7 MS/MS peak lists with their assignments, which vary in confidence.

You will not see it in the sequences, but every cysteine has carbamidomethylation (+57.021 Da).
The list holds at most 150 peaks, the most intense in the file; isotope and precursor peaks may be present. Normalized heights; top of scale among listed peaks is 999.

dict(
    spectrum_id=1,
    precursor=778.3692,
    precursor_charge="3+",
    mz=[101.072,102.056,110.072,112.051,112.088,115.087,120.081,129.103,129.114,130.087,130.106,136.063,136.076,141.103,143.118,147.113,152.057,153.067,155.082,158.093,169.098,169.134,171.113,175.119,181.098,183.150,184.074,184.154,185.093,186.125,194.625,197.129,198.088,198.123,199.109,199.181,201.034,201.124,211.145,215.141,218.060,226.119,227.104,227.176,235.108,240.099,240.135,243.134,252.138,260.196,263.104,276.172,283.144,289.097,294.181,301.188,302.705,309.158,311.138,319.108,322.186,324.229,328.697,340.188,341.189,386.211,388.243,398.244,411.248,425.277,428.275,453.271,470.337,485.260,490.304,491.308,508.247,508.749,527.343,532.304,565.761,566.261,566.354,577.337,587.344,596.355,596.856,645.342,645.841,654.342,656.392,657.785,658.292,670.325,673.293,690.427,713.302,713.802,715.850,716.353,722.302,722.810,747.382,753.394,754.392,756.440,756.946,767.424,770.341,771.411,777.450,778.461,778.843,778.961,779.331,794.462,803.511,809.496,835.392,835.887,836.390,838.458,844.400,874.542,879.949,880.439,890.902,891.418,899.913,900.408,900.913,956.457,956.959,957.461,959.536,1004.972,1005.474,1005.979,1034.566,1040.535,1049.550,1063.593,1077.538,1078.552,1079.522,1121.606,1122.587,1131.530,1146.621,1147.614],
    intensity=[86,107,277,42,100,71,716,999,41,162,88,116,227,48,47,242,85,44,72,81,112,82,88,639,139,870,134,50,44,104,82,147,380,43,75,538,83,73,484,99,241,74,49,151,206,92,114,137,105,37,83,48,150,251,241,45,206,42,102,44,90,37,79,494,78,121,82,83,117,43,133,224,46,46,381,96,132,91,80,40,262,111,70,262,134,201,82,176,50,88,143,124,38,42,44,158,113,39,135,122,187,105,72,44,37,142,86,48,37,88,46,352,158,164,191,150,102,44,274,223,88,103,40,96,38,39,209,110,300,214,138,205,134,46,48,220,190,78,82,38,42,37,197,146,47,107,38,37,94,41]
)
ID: LLPLELLES[Phospho]DDEDDEVPRR, probability 0.99
Modified residues: phosphorylation on S9 | Elemental formula: C96H158N25O40P | Error: +1.0 ppm | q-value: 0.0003 | Source protein: U3 snoRNA associated (NCU07551, Q7S2Z8)
Marked peaks: 102.06 is immonium E; 112.09 is immonium R-NH3; 129.11 is immonium R; 158.09 is y1-NH3; 175.12 is y1; 199.18 is a2; 227.18 is b2; 324.23 is b3; 328.70 is y5++; 340.19 is internal-PLE; 341.19 is internal-PLE M+1; 386.21 is y6++; 411.25 is y3-NH3; 428.28 is y3; 453.27 is internal-LPLE; 485.26 is internal-ELLE; 508.25 is y8++; 508.75 is y8++ M+1; 527.34 is y4; 565.76 is y9++; 566.26 is y9++ M+1; 566.35 is b5; 656.39 is y5; 657.79 is y11-H3PO4++; 658.29 is y11-H3PO4++ M+1; 722.30 is y12-H3PO4++; 722.81 is y12-H3PO4++ M+1; 753.39 is y6-H2O; 754.39 is y6-H2O M+1; 771.41 is y6; 835.39 is y14-H3PO4++; 835.89 is y14-H3PO4++ M+1; 836.39 is y14-H3PO4++ M+2; 899.91 is y15-H3PO4++; 900.41 is y15-H3PO4++ M+1; 900.91 is y15-H3PO4++ M+2; 956.46 is y16-H3PO4++; 956.96 is y16-H3PO4++ M+1; 957.46 is y16-H3PO4++ M+2; 1004.97 is y17-H3PO4++; 1005.47 is y17-H3PO4++ M+1; 1005.98 is y17-H3PO4++ M+2

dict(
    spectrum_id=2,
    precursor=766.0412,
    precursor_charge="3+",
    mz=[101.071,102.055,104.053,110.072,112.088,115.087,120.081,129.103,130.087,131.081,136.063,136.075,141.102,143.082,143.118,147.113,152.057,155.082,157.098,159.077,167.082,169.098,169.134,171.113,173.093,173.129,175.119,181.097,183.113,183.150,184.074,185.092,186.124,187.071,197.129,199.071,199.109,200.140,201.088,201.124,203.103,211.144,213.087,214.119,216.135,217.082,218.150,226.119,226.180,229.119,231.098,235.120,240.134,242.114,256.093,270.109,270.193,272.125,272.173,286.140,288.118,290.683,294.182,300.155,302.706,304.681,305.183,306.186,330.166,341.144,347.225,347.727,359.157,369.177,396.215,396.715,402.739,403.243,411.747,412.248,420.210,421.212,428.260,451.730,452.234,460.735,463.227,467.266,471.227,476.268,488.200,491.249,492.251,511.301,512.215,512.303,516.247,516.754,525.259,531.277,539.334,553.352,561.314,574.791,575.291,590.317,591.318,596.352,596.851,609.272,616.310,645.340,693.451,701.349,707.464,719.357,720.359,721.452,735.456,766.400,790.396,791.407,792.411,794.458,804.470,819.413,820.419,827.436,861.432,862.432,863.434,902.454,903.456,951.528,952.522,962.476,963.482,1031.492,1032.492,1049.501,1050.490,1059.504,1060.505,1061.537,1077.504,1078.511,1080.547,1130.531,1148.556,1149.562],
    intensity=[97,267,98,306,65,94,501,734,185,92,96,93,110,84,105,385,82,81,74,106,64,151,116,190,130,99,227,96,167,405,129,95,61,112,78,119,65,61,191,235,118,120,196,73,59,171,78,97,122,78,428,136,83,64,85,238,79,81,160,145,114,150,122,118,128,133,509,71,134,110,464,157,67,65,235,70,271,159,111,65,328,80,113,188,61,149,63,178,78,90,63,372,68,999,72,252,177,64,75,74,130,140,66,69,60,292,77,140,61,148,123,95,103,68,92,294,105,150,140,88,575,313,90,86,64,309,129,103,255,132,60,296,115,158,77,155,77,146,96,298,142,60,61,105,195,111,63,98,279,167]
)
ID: RLSAT[Phospho]PITEVADTAAEVADSAK, probability 0.95
Modified residues: phosphorylation on T5 | Elemental formula: C93H159N26O39P | Error: +1.0 ppm | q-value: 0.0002 | Source protein: AMP-activated protein kinase glycogen-binding domain-containing protein (NCU06247, Q7SBR0)
Marked peaks: 102.06 is immonium E; 112.09 is immonium R-NH3; 115.09 is internal-AA-CO; 129.10 is y1-H2O; 130.09 is y1-NH3; 131.08 is internal-SA-CO; 143.08 is internal-AA; 143.12 is internal-VA-CO; 147.11 is y1; 155.08 is internal-TA-H2O; 159.08 is internal-SA; 171.11 is internal-VA; 173.09 is internal-TA; 183.15 is internal-PI-CO; 187.07 is internal-AD; 199.07 is internal-DT-H2O; 200.14 is y2-H2O; 201.09 is internal-AE; 201.12 is y2-NH3; 203.10 is internal-TE-CO; 211.14 is internal-PI; 213.09 is internal-TE-H2O; 217.08 is internal-DT; 218.15 is y2; 229.12 is internal-EV; 231.10 is internal-TE; 270.11 is internal-ADT-H2O; 270.19 is b2; 272.13 is internal-AAE; 286.14 is internal-VAD; 288.12 is internal-ADT; 300.16 is internal-EVA; 304.68 is b6-H3PO4++; 305.18 is y3; 306.19 is y3 M+1; 330.17 is internal-TEV; 359.16 is internal-ADTA; 411.75 is b8-H3PO4++; 412.25 is b8-H3PO4++ M+1; 420.21 is y4; 421.21 is y4 M+1; 428.26 is b4; 451.73 is b8-H2O++; 452.23 is b8-H2O++ M+1; 460.74 is b8++; 476.27 is b9-H3PO4++; 491.25 is y5; 492.25 is y5 M+1; 511.30 is b5-H3PO4; 512.30 is b5-H3PO4 M+1; 516.25 is b9-H2O++; 525.26 is b9++; 561.31 is b11-H3PO4++; 574.79 is b10++; 575.29 is b10++ M+1; 590.32 is y6; 591.32 is y6 M+1; 609.27 is b5; 701.35 is y7-H2O; 719.36 is y7; 720.36 is y7 M+1; 790.40 is y8; 819.41 is b7; 820.42 is b7 M+1; 861.43 is y9; 862.43 is y9 M+1; 863.43 is y9 M+2; 902.45 is b8-H2O; 903.46 is b8-H2O M+1; 951.53 is b9-H3PO4; 962.48 is y10; 963.48 is y10 M+1; 1031.49 is b9-H2O; 1032.49 is b9-H2O M+1; 1049.50 is b9; 1059.50 is y11-H2O; 1060.51 is y11-H2O M+1; 1077.50 is y11; 1078.51 is y11 M+1; 1130.53 is y12-H2O; 1148.56 is b10; 1149.56 is b10 M+1

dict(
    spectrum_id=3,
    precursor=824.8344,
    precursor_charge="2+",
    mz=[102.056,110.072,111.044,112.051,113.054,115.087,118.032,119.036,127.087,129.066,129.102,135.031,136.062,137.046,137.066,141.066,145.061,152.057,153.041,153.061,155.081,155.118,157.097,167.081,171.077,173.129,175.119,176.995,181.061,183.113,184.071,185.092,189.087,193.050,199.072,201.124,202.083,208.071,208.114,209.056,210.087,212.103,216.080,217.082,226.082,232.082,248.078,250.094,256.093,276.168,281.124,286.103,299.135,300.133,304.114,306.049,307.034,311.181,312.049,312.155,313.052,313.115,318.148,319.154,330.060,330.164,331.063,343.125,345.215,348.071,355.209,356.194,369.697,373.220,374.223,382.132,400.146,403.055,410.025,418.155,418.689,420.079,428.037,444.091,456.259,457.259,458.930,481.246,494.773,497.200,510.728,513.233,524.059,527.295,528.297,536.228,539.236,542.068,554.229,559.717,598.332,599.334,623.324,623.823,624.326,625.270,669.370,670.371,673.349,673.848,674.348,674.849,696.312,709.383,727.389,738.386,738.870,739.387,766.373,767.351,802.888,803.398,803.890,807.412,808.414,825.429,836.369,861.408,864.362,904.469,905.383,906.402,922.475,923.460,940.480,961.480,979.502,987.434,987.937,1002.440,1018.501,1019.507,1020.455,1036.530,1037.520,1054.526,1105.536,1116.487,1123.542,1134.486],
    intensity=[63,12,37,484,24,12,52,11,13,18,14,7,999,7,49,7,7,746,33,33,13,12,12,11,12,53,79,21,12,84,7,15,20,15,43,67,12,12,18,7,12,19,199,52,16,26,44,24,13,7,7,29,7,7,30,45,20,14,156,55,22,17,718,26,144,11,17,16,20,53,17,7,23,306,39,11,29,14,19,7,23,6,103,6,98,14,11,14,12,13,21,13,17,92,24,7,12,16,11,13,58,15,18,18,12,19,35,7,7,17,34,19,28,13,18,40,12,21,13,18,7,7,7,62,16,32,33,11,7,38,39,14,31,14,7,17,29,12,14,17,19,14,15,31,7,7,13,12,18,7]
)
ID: LSESGGPSS[Phospho]AAAT[Phospho]PTR, probability 0.80; LSESGGPS[Phospho]SAAAT[Phospho]PTR, probability 0.15
Source protein: High mobility group protein (NCU02819, V5IQP5)
Marked peaks, assuming the first: 102.06 is immonium E; 173.13 is a2; 175.12 is y1; 183.11 is b2-H2O; 201.12 is b2; 276.17 is y2; 312.16 is b3-H2O; 330.16 is b3; 355.21 is y3-H2O; 356.19 is y3-NH3; 373.22 is y3; 374.22 is y3 M+1; 418.69 is y8-H3PO4++; 456.26 is y4-H3PO4; 457.26 is y4-H3PO4 M+1; 510.73 is y10-H3PO4++; 513.23 is b6-H2O; 527.30 is y5-H3PO4; 528.30 is y5-H3PO4 M+1; 536.23 is y4-H2O; 539.24 is y11-H3PO4++; 554.23 is y4; 559.72 is y10++; 598.33 is y6-H3PO4; 599.33 is y6-H3PO4 M+1; 625.27 is y5; 669.37 is y7-H3PO4; 670.37 is y7-H3PO4 M+1; 696.31 is y6; 767.35 is y7; 836.37 is y8-H3PO4; 1020.46 is y10-H3PO4; 1134.49 is y12-H3PO4

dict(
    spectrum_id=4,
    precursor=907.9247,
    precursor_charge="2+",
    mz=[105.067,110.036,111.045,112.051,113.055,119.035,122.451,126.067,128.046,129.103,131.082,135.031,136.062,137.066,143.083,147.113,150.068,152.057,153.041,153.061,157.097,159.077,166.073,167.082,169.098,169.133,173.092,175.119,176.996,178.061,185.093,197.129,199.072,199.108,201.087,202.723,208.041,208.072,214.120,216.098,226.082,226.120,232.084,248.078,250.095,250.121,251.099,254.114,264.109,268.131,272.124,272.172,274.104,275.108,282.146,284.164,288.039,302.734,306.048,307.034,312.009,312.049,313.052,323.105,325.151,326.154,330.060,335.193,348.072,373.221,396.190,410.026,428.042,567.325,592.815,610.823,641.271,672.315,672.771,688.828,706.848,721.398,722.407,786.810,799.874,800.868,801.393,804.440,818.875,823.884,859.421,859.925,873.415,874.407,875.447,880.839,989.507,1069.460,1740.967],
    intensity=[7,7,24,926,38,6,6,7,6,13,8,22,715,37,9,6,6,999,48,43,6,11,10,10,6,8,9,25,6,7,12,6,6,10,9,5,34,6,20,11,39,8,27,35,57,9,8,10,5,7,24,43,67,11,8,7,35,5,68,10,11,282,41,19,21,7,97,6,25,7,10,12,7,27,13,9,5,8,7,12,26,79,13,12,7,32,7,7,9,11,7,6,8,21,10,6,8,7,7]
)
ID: VPSTQSQNAT[Phospho]PGPPPTR, probability 0.50; VPSTQS[Phospho]QNATPGPPPTR, probability 0.05; another sequence or form, probability 0.45
Marked peaks, assuming the first: 169.13 is a2; 175.12 is y1; 197.13 is b2; 284.16 is b3; 373.22 is y3; 567.33 is y5; 721.40 is y7; 722.41 is y7 M+1; 800.87 is y15-H2O++; 804.44 is y8-H3PO4; 989.51 is y10-H3PO4

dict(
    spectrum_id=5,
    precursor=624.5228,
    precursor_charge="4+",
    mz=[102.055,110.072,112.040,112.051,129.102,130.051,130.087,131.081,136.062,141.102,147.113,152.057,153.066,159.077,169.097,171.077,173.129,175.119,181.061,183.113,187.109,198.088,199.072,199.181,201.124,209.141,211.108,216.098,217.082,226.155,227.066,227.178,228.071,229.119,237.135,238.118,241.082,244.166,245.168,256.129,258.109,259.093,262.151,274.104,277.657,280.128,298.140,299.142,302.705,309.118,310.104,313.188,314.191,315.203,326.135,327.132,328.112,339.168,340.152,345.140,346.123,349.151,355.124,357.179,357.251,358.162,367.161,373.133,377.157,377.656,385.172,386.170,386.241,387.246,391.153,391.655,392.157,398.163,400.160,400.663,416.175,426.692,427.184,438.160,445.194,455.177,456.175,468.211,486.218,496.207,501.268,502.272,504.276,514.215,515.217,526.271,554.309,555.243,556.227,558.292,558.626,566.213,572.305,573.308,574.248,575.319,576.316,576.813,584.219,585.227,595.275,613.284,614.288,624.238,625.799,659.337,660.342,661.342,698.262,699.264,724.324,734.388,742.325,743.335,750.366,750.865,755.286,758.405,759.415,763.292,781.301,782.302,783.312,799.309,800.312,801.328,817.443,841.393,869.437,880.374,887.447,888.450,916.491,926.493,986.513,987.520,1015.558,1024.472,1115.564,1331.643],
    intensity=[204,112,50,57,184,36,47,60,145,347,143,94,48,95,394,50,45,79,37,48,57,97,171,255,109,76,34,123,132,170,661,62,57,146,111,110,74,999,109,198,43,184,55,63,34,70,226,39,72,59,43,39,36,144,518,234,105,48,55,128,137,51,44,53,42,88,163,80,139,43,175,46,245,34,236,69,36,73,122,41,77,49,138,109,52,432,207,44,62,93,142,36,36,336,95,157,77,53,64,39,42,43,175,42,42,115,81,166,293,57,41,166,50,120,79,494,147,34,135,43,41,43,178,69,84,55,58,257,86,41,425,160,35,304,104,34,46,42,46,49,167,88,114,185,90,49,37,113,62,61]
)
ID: [Acetyl]-S[Phospho]DVEENTVPASEEVEVSADAAPK, probability 0.99
Modified residues: acetylation on the N-terminus and phosphorylation on S1 | Elemental formula: C100H160N25O47P | Error: -0.6 ppm | Source protein: 40S ribosomal protein S12 (NCU06432, Q7RV74)
Marked peaks: 102.06 is immonium E; 129.10 is y1-H2O; 130.09 is y1-NH3; 147.11 is y1; 226.16 is y2-H2O; 227.07 is b2-H3PO4; 228.07 is b2-H3PO4 M+1; 238.12 is internal-PAS-H2O; 244.17 is y2; 245.17 is y2 M+1; 256.13 is internal-PAS; 258.11 is internal-ADA; 274.10 is internal-SAD; 315.20 is y3; 326.14 is b3-H3PO4; 327.13 is internal-ENT-H2O; 328.11 is internal-SEE-H2O; 340.15 is internal-VEE-H2O; 345.14 is internal-ENT; 346.12 is internal-SEE; 355.12 is internal-EEN-H2O; 358.16 is internal-VEE; 373.13 is internal-EEN; 385.17 is internal-PASE; 386.24 is y4; 387.25 is y4 M+1; 445.19 is internal-SEEV; 455.18 is b4-H3PO4; 501.27 is y5; 502.27 is y5 M+1; 514.22 is internal-PASEE; 515.22 is internal-PASEE M+1; 572.31 is y6; 573.31 is y6 M+1; 584.22 is b5-H3PO4; 585.23 is b5-H3PO4 M+1; 613.28 is internal-PASEEV; 614.29 is internal-PASEEV M+1; 659.34 is y7; 660.34 is y7 M+1; 661.34 is y7 M+2; 698.26 is b6-H3PO4; 699.26 is b6-H3PO4 M+1; 750.37 is y15++; 750.87 is y15++ M+1; 758.41 is y8; 759.42 is y8 M+1; 799.31 is b7-H3PO4; 800.31 is b7-H3PO4 M+1; 869.44 is y9-H2O; 887.45 is y9; 888.45 is y9 M+1; 986.51 is y10; 987.52 is y10 M+1; 1115.56 is y11; 1331.64 is y13

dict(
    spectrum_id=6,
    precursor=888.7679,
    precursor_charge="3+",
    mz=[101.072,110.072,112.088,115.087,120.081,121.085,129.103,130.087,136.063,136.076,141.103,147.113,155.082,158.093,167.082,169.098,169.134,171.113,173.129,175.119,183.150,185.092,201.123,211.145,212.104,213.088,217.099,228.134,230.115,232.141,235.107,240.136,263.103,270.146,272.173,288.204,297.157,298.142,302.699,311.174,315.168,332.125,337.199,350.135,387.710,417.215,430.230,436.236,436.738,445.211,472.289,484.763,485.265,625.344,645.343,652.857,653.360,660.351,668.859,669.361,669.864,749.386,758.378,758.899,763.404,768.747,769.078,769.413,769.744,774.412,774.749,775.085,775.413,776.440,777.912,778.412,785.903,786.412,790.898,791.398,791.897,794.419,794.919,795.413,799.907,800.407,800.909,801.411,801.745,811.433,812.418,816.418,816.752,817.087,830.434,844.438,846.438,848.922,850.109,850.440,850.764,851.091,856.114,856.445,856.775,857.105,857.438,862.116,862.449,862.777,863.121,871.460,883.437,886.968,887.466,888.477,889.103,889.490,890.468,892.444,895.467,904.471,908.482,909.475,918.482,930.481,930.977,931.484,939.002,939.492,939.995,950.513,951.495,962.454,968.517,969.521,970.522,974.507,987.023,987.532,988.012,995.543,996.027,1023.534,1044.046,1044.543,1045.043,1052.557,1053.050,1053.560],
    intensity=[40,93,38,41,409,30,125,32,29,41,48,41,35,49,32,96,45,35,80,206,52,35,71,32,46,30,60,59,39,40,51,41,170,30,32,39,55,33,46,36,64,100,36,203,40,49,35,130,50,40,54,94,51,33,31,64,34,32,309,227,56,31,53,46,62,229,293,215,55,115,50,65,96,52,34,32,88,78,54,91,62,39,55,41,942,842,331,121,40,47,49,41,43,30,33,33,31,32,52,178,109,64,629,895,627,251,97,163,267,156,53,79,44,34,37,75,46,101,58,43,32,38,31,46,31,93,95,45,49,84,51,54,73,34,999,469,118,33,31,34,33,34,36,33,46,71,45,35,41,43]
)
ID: FDSLNLSNAGSRPRT[Phospho]PPPSSSALGR, probability 0.98
Modified residues: phosphorylation on T15 | Elemental formula: C109H179N36O40P | Error: +0.1 ppm | Source protein: TBC1 domain family member 22A (NCU04241, Q7S7T4)
Marked peaks: 112.09 is immonium R-NH3; 120.08 is immonium F; 121.09 is immonium F M+1; 158.09 is y1-NH3; 167.08 is internal-PS-H2O; 171.11 is internal-LG; 173.13 is internal-SL-CO; 175.12 is y1; 185.09 is internal-PS; 201.12 is internal-SL; 228.13 is internal-LN; 232.14 is y2; 235.11 is a2; 263.10 is b2; 297.16 is internal-SLN-H2O; 315.17 is internal-SLN; 332.13 is b3-H2O; 350.14 is b3; 387.71 is y8++; 436.24 is y9++; 436.74 is y9++ M+1; 445.21 is b4-H2O; 484.76 is y10++; 485.27 is y10++ M+1; 652.86 is y13-H3PO4++; 653.36 is y13-H3PO4++ M+1; 749.39 is b14-H2O++; 774.41 is y8; 775.41 is y8 M+1; 799.91 is b15-H3PO4++; 800.41 is b15-H3PO4++ M+1; 800.91 is b15-H3PO4++ M+2; 801.41 is b15-H3PO4++ M+3; 856.11 is p-H3PO4+++; 856.45 is p-H3PO4+++ M+1; 856.78 is p-H3PO4+++ M+2; 857.11 is p-H3PO4+++ M+3; 871.46 is y9; 895.47 is y18-H3PO4++; 950.51 is y10-H2O; 951.50 is y10-NH3; 962.45 is b9; 968.52 is y10; 969.52 is y10 M+1; 970.52 is y10 M+2; 995.54 is y20-H3PO4++; 1052.56 is y21-H3PO4++; 1053.05 is y21-H3PO4++ M+1; 1053.56 is y21-H3PO4++ M+2

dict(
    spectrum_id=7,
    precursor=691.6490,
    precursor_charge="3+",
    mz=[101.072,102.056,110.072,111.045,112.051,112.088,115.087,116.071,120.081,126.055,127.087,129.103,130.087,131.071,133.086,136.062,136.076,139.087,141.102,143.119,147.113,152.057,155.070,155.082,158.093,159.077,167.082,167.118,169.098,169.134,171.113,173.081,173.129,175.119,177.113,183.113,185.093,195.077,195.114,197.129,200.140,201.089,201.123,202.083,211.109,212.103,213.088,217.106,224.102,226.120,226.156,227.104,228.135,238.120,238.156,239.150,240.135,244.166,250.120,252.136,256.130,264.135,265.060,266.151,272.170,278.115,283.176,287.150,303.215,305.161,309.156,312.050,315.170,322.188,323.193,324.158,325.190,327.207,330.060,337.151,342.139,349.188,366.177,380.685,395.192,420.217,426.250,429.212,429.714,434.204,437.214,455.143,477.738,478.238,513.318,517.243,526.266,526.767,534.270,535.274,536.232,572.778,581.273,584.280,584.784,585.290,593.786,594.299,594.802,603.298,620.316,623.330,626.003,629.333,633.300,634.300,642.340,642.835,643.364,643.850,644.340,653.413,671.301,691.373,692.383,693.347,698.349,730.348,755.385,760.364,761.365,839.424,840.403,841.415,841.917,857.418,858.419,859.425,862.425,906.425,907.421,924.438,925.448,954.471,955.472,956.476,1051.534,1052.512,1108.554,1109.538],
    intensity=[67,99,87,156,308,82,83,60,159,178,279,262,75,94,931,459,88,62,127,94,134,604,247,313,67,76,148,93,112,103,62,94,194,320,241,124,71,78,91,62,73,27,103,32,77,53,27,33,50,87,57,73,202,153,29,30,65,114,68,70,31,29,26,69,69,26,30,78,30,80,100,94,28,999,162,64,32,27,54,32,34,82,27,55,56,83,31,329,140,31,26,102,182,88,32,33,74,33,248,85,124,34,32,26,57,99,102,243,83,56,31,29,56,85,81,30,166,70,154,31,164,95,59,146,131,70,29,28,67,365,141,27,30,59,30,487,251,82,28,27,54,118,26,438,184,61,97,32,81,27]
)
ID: LNSSAES[Phospho]PVGPPPPEPDFR, probability 0.70; LNSS[Phospho]AESPVGPPPPEPDFR, probability 0.15; LNS[Phospho]SAESPVGPPPPEPDFR, probability 0.15
Source protein: Ser/Thr protein phosphatase (NCU07590, Q7SBG6)
Marked peaks, assuming the first: 102.06 is immonium E; 112.09 is immonium R-NH3; 120.08 is immonium F; 158.09 is y1-NH3; 175.12 is y1; 200.14 is a2; 211.11 is b2-NH3; 228.14 is b2; 252.14 is internal-GPP; 305.16 is y2-NH3; 315.17 is b3; 322.19 is y2; 323.19 is y2 M+1; 324.16 is internal-PPE; 349.19 is internal-GPPP; 380.69 is y6++; 429.21 is y7++; 429.71 is y7++ M+1; 437.21 is y3; 477.74 is y8++; 478.24 is y8++ M+1; 517.24 is y4-NH3; 526.27 is y9++; 526.77 is y9++ M+1; 534.27 is y4; 535.27 is y4 M+1; 671.30 is b7-H3PO4; 760.36 is y6; 761.37 is y6 M+1; 857.42 is y7; 858.42 is y7 M+1; 859.43 is y7 M+2; 924.44 is b10-H3PO4; 925.45 is b10-H3PO4 M+1; 954.47 is y8; 955.47 is y8 M+1; 956.48 is y8 M+2; 1051.53 is y9; 1108.55 is y10

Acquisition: The sample was prepared from Neurospora crassa. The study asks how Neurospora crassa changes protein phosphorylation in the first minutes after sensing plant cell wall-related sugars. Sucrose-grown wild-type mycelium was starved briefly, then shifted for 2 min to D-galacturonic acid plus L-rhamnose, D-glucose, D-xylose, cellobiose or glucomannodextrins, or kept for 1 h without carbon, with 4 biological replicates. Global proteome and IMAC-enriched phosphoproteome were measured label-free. The digestion used trypsin. Measured on Q Exactive.